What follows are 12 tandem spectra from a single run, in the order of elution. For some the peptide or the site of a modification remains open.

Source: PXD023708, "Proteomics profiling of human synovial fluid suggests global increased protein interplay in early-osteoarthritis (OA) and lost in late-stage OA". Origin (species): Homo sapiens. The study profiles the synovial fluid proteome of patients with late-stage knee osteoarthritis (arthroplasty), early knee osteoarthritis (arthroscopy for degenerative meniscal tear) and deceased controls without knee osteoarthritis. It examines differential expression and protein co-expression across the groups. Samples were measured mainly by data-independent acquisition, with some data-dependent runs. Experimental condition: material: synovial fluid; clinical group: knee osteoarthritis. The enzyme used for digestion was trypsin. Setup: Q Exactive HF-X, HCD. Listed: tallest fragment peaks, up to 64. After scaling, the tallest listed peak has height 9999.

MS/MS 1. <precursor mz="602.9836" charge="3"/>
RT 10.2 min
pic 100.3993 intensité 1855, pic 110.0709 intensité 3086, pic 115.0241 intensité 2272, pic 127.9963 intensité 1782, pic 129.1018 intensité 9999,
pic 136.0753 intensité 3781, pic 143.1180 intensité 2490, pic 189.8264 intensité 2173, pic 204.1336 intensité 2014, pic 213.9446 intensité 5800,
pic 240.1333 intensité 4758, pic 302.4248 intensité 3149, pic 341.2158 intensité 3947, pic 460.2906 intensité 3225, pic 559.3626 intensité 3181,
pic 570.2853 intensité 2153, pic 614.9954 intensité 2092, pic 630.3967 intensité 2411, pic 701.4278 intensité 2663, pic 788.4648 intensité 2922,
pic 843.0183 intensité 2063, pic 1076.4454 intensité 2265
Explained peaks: 204.1336 (y2+ +GK) | 460.2906 (y4+ +AK[Carbamidomethyl]) | 559.3626 (y5+ +V) | 630.3967 (y6+ +A) | 701.4278 (y7+ +A) | 788.4648 (y8+ +S) | 129.1018 (y1-H2O+) | 240.1333 (b2-H2O+) | 136.0753 (imm. Y)
Candidate: EKAEAQAQYSAAVAK[Carbamidomethyl]GK, 40%

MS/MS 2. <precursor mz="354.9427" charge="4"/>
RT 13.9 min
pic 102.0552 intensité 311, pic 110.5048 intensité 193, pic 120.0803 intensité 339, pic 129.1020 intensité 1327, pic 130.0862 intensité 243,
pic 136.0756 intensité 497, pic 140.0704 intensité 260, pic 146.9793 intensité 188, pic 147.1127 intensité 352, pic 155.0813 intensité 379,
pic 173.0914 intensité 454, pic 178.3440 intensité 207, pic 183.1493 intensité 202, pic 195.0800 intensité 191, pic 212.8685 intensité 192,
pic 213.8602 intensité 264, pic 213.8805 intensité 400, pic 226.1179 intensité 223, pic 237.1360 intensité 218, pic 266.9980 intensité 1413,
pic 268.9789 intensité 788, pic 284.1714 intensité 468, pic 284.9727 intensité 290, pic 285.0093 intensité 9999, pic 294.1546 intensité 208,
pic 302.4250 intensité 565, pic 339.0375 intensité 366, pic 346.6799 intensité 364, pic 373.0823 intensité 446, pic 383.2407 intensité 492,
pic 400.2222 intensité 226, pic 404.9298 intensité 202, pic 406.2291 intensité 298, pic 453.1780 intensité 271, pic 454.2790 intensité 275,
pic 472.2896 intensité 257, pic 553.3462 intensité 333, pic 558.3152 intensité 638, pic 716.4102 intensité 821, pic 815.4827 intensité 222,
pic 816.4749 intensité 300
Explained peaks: 147.1127 (y1+ +K) | 454.2790 (y3+ +H[Carbamidomethyl]L) | 553.3462 (y4+ +V) | 716.4102 (y5+ +Y) | 815.4827 (y6+ +V) | 472.2896 (y7++ +K) | 558.3152 (y9++ +GD) | 406.2291 (y10+++ +T) | 129.1020 (y1-H2O+) | 130.0862 (y1-NH3+) | 173.0914 (a2+) | 102.0552 (imm. E) | 136.0756 (imm. Y)
Candidate: AETGDKVYVH[Carbamidomethyl]LK, 75%

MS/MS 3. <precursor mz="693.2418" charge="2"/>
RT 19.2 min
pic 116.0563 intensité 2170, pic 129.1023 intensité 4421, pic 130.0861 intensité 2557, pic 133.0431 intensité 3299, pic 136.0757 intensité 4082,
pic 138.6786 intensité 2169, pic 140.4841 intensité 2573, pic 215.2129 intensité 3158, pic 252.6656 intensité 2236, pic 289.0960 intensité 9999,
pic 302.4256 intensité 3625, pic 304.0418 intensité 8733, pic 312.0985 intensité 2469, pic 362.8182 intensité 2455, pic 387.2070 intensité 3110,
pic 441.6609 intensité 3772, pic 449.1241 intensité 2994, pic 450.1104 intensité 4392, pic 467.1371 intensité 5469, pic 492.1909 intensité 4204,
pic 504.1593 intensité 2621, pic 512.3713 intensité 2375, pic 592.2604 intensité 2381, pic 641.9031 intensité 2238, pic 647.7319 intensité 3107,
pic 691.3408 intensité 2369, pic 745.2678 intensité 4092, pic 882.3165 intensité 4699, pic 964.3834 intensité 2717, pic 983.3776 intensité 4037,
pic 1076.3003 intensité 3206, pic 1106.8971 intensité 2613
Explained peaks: 745.2678 (y5+) | 882.3165 (y6+ +H) | 441.6609 (y6++) | 983.3776 (y7+ +T) | 492.1909 (y7++) | 304.0418 (b2+ +C[Pyro-carbamidomethyl]C[Carbamidomethyl]) | 504.1593 (b4+ +VT) | 1076.3003 (b8+) | 129.1023 (y1-H2O+) | 130.0861 (y1-NH3+) | 133.0431 (imm. C(cam)) | 136.0757 (imm. Y)
Candidate: C[Pyro-carbamidomethyl]C[Carbamidomethyl]VTHDC[Carbamidomethyl]C[Carbamidomethyl]YK, 90%
Precursor error: +1.6 ppm; Backbone bonds with an ion: 5 of 9; Stretches of unproven order: C1-C2, D6-C8, Y9-K10

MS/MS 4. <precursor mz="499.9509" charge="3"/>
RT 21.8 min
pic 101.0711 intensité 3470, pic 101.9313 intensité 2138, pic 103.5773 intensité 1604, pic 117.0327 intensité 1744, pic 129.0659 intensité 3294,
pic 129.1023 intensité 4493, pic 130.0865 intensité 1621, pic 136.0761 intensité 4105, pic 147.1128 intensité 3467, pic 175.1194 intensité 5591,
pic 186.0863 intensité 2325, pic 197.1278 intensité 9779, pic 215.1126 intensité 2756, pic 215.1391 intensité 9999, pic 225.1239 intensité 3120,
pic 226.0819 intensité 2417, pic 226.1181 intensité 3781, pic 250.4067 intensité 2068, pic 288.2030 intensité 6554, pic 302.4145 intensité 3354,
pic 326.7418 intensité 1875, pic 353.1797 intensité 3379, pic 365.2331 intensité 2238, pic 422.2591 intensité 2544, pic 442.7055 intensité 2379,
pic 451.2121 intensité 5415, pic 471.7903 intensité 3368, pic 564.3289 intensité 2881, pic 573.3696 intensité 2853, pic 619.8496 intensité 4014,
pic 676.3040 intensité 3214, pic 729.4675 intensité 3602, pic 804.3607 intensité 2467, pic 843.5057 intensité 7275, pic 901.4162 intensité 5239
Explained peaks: 147.1128 (y1+ +K) | 573.3696 (y4+ +K[Carbamidomethyl]QI) | 729.4675 (y6+ +GV) | 365.2331 (y6++) | 843.5057 (y7+ +N) | 422.2591 (y7++) | 471.7903 (y8++ +V) | 564.3289 (y10++ +NA) | 129.1023 (y1-H2O+) | 130.0865 (y1-NH3+) | 619.8496 (y11-NH3++) | 225.1239 (b2-H2O+) | 353.1797 (b3-H2O+) | 215.1391 (a2+) | 101.0711 (imm. Q)
Candidate: EIQNAVNGVK[Carbamidomethyl]QIK, 70%

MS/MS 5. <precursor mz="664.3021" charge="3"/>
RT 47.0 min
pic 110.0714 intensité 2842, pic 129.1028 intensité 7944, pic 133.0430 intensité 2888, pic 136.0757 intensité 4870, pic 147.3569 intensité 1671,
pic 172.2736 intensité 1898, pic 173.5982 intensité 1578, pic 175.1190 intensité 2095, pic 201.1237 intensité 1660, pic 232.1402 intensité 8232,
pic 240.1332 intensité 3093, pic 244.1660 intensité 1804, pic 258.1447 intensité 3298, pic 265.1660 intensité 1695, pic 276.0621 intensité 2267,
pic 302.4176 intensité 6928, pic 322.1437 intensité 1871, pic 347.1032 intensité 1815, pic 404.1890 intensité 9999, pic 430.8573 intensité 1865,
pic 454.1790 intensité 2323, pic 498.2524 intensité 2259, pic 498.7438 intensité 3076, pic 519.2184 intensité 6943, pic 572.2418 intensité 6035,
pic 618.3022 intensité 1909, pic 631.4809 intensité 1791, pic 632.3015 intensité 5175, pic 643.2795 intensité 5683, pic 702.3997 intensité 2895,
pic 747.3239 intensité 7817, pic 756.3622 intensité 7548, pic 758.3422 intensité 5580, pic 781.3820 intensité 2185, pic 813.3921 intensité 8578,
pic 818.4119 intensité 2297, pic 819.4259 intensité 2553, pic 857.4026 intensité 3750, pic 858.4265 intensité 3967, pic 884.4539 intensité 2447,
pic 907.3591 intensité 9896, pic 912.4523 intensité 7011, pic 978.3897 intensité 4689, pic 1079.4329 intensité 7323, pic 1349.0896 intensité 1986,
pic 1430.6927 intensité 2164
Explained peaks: 175.1190 (y1+ +R) | 232.1402 (y2+ +G) | 404.1890 (y4+ +GD) | 519.2184 (y5+ +D) | 632.3015 (y6+ +I) | 747.3239 (y7+ +D) | 907.3591 (y8+ +C[Carbamidomethyl]) | 454.1790 (y8++) | 978.3897 (y9+ +A) | 1079.4329 (y10+ +T) | 572.2418 (b5+) | 643.2795 (b6+ +A) | 322.1437 (b6++) | 756.3622 (b7+ +I) | 813.3921 (b8+ +G) | 912.4523 (b9+ +V) | 498.2524 (b10-H2O++) | 498.7438 (b10-NH3++) | 884.4539 (a9+) | 201.1237 (int VT) | 240.1332 (int GVT-H2O) | 258.1447 (int GVT) | 276.0621 (int C[Carbamidomethyl]D) | 347.1032 (int AC[Carbamidomethyl]D) | 133.0430 (imm. C(cam))
Candidate: DRQGN[Deamidated]AIGVTAC[Carbamidomethyl]DIDGDGR, 85%; or DRQ[Deamidated]GNAIGVTAC[Carbamidomethyl]DIDGDGR, 15%
The doubt is over which residue is modified.
Precursor error: +1.7 ppm; Backbone bonds with an ion: 13 of 18; Stretches of unproven order: D1-N5, G16-D17

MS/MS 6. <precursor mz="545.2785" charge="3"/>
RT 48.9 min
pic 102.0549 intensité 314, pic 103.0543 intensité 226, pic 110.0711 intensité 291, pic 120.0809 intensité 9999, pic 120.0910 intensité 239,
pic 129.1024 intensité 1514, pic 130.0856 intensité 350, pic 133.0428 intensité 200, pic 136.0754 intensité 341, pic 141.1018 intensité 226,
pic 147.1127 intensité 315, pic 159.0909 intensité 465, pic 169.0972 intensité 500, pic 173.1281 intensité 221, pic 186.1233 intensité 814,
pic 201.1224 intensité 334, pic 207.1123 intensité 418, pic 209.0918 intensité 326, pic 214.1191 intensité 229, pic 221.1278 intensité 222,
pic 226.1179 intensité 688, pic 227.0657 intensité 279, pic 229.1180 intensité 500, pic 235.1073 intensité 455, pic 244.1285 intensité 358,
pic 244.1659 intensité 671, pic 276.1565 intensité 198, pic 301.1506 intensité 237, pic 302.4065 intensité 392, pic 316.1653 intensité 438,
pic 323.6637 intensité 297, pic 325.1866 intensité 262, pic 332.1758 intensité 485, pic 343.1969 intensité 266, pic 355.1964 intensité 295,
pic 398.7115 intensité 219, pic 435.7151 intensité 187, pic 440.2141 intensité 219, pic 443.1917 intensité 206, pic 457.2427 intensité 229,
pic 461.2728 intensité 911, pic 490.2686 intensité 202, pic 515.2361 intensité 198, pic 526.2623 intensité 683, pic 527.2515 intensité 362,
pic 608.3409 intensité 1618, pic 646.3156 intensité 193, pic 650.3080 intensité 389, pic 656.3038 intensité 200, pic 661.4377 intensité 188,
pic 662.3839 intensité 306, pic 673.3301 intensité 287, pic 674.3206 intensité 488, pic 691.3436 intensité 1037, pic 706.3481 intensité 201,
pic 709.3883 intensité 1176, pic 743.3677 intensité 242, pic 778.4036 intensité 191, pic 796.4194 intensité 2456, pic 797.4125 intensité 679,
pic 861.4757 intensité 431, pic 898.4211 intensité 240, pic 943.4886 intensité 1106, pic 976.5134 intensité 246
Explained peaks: 147.1127 (y1+ +K) | 276.1565 (y2+ +E) | 461.2728 (y3+ +K[Carbamidomethyl]) | 608.3409 (y4+ +F) | 709.3883 (y5+ +T) | 355.1964 (y5++) | 796.4194 (y6+ +S) | 398.7115 (y6++) | 943.4886 (y7+ +F) | 646.3156 (y10++ +NSF) | 244.1285 (b2+ +DK) | 343.1969 (b3+ +V) | 457.2427 (b4+ +N) | 691.3436 (b6+ +SF) | 129.1024 (y1-H2O+) | 130.0856 (y1-NH3+) | 778.4036 (y6-H2O+) | 226.1179 (b2-H2O+) | 325.1866 (b3-H2O+) | 440.2141 (b4-NH3+) | 526.2623 (b5-H2O+) | 527.2515 (b5-NH3+) | 673.3301 (b6-H2O+) | 674.3206 (b6-NH3+) | 186.1233 (int VN-CO) | 207.1123 (int SF-CO) | 214.1191 (int VN) | 235.1073 (int SF) | 301.1506 (int VNS) | 102.0549 (imm. E) | 120.0809 (imm. F)
Candidate: DKVNSFFSTFK[Carbamidomethyl]EK, 90%
Precursor error: -0.7 ppm; Backbone bonds with an ion: 10 of 12; Stretches of unproven order: D1-K2, S5-F6

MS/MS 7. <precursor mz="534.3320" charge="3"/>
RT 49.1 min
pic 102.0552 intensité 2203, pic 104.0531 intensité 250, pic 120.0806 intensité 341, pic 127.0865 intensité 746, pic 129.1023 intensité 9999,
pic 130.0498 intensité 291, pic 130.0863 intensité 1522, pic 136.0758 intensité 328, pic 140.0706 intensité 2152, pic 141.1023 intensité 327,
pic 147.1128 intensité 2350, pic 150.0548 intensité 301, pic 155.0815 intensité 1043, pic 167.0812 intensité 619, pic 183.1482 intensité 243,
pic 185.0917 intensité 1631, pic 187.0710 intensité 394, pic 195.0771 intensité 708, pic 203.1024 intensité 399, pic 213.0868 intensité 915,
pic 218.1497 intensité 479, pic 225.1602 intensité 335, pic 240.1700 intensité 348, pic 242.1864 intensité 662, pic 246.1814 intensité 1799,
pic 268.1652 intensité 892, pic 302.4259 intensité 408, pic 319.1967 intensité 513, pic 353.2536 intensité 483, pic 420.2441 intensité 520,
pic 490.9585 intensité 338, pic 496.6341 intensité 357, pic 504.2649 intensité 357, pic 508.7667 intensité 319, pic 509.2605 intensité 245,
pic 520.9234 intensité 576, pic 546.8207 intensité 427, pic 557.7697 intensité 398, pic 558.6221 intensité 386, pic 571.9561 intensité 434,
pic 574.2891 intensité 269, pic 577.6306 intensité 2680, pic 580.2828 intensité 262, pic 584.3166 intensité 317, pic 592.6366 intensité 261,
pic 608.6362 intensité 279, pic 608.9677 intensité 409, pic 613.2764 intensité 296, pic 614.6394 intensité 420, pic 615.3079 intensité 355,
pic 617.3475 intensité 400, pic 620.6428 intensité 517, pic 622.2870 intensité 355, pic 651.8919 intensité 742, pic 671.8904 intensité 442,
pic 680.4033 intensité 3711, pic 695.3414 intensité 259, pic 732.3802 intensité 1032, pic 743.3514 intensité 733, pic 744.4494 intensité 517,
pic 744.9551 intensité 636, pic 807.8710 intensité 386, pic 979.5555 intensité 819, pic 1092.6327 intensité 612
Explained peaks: 147.1128 (y1+ +K) | 218.1497 (y2+ +A) | 319.1967 (y3+ +T) | 420.2441 (y4+ +T) | 680.4033 (y6+ +FL) | 979.5555 (y8+ +NK[Carbamidomethyl]) | 1092.6327 (y9+ +L) | 546.8207 (y9++) | 651.8919 (y11++ +PL) | 744.4494 (y13++ +KG) | 496.6341 (y13+++) | 242.1864 (b2+ +LK) | 129.1023 (y1-H2O+) | 130.0863 (y1-NH3+) | 671.8904 (y12-NH3++) | 225.1602 (b2-NH3+) | 141.1023 (b3-H2O++) | 268.1652 (int GPL) | 120.0806 (imm. F) | 744.9551 (y13++ iso1)
Candidate: LKGPLLNK[Carbamidomethyl]FLTTAK, 60%

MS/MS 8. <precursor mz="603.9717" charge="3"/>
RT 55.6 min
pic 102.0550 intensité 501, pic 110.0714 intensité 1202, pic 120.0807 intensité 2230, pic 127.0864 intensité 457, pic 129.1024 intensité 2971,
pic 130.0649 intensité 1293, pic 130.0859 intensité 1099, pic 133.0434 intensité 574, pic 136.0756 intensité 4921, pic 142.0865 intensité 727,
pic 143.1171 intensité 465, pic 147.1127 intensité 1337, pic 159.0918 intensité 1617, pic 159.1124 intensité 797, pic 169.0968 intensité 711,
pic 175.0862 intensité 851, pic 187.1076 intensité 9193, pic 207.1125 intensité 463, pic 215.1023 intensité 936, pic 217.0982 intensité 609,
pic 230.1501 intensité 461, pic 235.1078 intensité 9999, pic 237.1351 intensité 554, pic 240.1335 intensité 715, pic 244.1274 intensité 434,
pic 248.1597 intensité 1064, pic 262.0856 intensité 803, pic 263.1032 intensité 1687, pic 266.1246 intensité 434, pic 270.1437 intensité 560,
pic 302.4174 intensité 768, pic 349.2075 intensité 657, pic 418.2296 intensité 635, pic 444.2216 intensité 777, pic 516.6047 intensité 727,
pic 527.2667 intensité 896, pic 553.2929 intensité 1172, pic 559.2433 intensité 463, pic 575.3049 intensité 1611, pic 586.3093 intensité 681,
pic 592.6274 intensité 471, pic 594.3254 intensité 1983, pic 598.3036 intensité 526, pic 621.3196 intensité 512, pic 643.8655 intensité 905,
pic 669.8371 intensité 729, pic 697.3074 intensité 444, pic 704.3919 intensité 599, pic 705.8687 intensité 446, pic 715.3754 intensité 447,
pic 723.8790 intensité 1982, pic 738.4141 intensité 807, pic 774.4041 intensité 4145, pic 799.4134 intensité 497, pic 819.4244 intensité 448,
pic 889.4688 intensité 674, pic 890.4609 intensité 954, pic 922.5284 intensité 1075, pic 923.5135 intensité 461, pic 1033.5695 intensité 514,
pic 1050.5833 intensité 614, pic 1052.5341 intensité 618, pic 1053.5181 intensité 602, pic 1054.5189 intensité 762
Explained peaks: 147.1127 (y1+ +K) | 248.1597 (y2+ +T) | 349.2075 (y3+ +T) | 553.2929 (y5+ +GF) | 738.4141 (y6+ +K[Carbamidomethyl]) | 922.5284 (y8+ +AL) | 1050.5833 (y9+ +Q) | 594.3254 (y10++ +H) | 643.8655 (y11++ +V) | 723.8790 (y12++ +C[Carbamidomethyl]) | 774.4041 (y13++ +T) | 516.6047 (y13+++) | 263.1032 (b2+ +DF) | 129.1024 (y1-H2O+) | 130.0859 (y1-NH3+) | 230.1501 (y2-H2O+) | 1033.5695 (y9-NH3+) | 715.3754 (y12-NH3++) | 235.1078 (a2+) | 598.3036 (precursor-NH3+++) | 237.1351 (int VH) | 262.0856 (int TC[Carbamidomethyl]) | 266.1246 (int HQ) | 110.0714 (imm. H) | 120.0807 (imm. F) | 133.0434 (imm. C(cam))
Candidate: DFTC[Carbamidomethyl]VHQALK[Carbamidomethyl]GFTTK, 75%

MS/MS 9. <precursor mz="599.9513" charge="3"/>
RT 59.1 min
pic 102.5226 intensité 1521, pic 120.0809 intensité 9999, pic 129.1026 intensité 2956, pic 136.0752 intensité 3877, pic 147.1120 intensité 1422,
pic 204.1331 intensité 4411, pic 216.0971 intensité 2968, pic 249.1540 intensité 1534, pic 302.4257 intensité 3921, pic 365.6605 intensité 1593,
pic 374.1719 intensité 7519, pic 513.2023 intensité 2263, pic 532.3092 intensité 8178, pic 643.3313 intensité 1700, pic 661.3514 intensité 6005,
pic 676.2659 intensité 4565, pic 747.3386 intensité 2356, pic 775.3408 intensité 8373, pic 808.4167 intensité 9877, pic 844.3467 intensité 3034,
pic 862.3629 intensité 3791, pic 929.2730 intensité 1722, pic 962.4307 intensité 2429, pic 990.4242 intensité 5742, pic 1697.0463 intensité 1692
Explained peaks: 147.1120 (y1+ +K) | 204.1331 (y2+ +G) | 532.3092 (y6+) | 661.3514 (y7+ +E) | 808.4167 (y8+ +F) | 513.2023 (b5+) | 676.2659 (b6+ +Y) | 775.3408 (b7+ +V) | 862.3629 (b8+ +S) | 990.4242 (b9+ +Q) | 129.1026 (y1-H2O+) | 844.3467 (b8-H2O+) | 747.3386 (a7+) | 962.4307 (a9+) | 216.0971 (int SQ) | 120.0809 (imm. F) | 136.0752 (imm. Y)
Candidate: D[Dehydrated]SGRDYVSQFEGSALGK, 35%; or DSGRD[Dehydrated]YVSQFEGSALGK, 35%; or DS[Dehydrated]GRDYVSQFEGSALGK, 20%
The doubt is over which residue is modified.

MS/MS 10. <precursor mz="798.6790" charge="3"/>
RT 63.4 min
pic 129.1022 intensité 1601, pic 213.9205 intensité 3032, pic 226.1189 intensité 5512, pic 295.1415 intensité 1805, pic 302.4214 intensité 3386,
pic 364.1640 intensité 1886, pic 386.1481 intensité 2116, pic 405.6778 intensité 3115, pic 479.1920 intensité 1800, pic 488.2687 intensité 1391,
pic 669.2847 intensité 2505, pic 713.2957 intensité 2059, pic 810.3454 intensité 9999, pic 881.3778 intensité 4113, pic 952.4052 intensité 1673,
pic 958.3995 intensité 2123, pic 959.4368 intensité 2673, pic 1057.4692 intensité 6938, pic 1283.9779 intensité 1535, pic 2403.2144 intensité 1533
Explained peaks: 364.1640 (y3+ +C[Carbamidomethyl]GK) | 479.1920 (y4+ +D) | 713.2957 (y6+ +SF) | 810.3454 (y7+ +P) | 405.6778 (y7++) | 881.3778 (y8+ +A) | 952.4052 (y9+ +A) | 669.2847 (y12++ +PQC[Carbamidomethyl]) | 958.3995 (b7+) | 1057.4692 (b8+ +V) | 129.1022 (y1-H2O+) | 226.1189 (int PQ) | 386.1481 (int PQC[Carbamidomethyl])
Candidate: KLYDYC[Carbamidomethyl]DVPQC[Carbamidomethyl]AAPSFDC[Carbamidomethyl]GK, 90%
Precursor error: +1.1 ppm; Backbone bonds with an ion: 8 of 19; Stretches of unproven order: K1-D7, P9-C11, S15-F16, C18-K20

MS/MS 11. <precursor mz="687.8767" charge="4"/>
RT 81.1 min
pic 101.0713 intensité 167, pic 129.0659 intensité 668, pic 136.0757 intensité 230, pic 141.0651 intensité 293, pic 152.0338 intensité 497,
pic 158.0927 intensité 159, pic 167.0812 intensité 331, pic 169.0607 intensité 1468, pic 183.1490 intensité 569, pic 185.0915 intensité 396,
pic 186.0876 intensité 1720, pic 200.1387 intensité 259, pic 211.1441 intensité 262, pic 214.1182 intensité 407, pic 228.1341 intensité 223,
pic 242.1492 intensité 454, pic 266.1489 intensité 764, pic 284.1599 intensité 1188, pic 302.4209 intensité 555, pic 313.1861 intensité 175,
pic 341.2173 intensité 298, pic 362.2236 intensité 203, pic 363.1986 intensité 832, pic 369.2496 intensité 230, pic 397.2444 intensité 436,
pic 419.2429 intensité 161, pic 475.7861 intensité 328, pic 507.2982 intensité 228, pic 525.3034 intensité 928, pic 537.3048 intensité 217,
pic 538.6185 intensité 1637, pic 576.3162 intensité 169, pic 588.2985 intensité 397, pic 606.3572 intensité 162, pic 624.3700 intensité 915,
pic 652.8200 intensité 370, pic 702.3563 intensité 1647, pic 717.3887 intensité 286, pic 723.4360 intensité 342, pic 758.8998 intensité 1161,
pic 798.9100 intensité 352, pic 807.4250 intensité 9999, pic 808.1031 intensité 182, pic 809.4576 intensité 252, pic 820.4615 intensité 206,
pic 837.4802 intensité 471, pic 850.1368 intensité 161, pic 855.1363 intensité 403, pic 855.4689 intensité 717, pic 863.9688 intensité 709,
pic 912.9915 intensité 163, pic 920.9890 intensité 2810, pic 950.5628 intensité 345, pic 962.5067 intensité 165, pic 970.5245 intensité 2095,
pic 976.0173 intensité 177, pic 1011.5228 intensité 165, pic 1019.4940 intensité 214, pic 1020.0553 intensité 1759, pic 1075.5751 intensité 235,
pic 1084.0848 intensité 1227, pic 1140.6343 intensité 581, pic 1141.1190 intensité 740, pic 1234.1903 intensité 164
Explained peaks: 363.1986 (y3+ +STR) | 1019.4940 (y8+) | 588.2985 (y9++ +R) | 652.8200 (y10++ +E) | 702.3563 (y11++ +V) | 758.8998 (y12++ +I) | 807.4250 (y13++ +P) | 538.6185 (y13+++) | 863.9688 (y14++ +L) | 576.3162 (y14+++) | 920.9890 (y15++ +N) | 970.5245 (y16++ +V) | 1020.0553 (y17++ +V) | 1084.0848 (y18++ +Q) | 1140.6343 (y19++ +L) | 855.1363 (y22+++ +PSV) | 186.0876 (b2+ +GQ) | 809.4576 (b8+) | 798.9100 (y13-NH3++) | 1075.5751 (y18-NH3++) | 169.0607 (b2-NH3+) | 158.0927 (a2+) | 167.0812 (int PS-H2O) | 183.1490 (int LP-CO) | 185.0915 (int PS) | 200.1387 (int QV-CO) | 211.1441 (int LP) | 214.1182 (int VN) | 228.1341 (int QV) | 242.1492 (int LQ) | 266.1489 (int PSV-H2O) | 284.1599 (int PSV) | 313.1861 (int VVN) | 341.2173 (int VLQ) | 397.2444 (int PSVL) | 525.3034 (int PSVLQ) | 624.3700 (int PSVLQV) | 101.0713 (imm. Q) | 855.4689 (y22+++ iso1)
Candidate: GQPSVLQVVNLPIVERPVC[Carbamidomethyl]K[Carbamidomethyl]DSTR, 65%; or GQPSVLQVVNLPIVERPVC[Carbamidomethyl]KD[Carbamidomethyl]STR, 5%
The doubt is over which residue is modified.

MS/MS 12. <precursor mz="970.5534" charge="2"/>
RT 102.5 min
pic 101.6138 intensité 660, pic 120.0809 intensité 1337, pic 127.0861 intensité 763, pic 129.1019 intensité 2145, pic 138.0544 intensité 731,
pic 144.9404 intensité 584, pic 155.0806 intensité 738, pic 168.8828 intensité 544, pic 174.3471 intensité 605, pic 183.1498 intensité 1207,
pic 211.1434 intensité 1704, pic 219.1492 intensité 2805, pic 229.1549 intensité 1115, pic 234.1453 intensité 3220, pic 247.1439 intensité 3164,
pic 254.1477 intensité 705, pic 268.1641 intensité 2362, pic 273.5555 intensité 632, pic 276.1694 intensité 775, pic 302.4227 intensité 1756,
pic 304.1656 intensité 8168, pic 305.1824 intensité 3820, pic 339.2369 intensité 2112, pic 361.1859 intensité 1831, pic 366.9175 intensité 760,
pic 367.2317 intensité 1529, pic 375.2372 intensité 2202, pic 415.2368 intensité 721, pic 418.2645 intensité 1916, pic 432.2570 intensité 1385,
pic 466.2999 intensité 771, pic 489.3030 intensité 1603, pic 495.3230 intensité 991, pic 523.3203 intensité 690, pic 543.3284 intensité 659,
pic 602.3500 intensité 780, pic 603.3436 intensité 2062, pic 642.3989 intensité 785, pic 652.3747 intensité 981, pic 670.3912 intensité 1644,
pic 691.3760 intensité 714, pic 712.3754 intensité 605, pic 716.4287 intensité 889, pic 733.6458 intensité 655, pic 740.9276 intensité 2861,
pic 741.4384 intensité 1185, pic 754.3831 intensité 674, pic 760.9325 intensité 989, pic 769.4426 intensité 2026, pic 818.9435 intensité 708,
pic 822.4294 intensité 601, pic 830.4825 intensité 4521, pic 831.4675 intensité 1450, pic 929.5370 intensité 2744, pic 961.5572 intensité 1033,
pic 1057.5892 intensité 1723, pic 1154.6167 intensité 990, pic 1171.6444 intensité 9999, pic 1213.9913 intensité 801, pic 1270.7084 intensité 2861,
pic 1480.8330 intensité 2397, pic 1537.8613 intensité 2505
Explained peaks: 234.1453 (y2+ +SK) | 305.1824 (y3+ +A) | 418.2645 (y4+ +L) | 489.3030 (y5+ +A) | 603.3436 (y6+ +N) | 716.4287 (y7+ +I) | 830.4825 (y8+ +N) | 929.5370 (y9+ +V) | 1057.5892 (y10+ +Q) | 1171.6444 (y11+ +N) | 1270.7084 (y12+ +V) | 1480.8330 (y14+ +PL) | 740.9276 (y14++) | 1537.8613 (y15+ +G) | 769.4426 (y15++) | 247.1439 (b2+ +VF) | 304.1656 (b3+ +G) | 670.3912 (b7+) | 129.1019 (y1-H2O+) | 1154.6167 (y11-NH3+) | 760.9325 (y15-NH3++) | 652.3747 (b7-H2O+) | 219.1492 (a2+) | 276.1694 (a3+) | 642.3989 (a7+) | 961.5572 (precursor-H2O++) | 127.0861 (int GP-CO) | 155.0806 (int GP) | 183.1498 (int PL-CO) | 211.1434 (int PL) | 254.1477 (int VGP) | 268.1641 (int GPL) | 361.1859 (int FGVG) | 367.2317 (int VGPL) | 120.0809 (imm. F)
Candidate: VFGVGPLVNQVNINALASK, 99%
Precursor error: +1.6 ppm; Backbone bonds with an ion: 15 of 18; Stretches of unproven order: V1-F2, P6-L7, S18-K19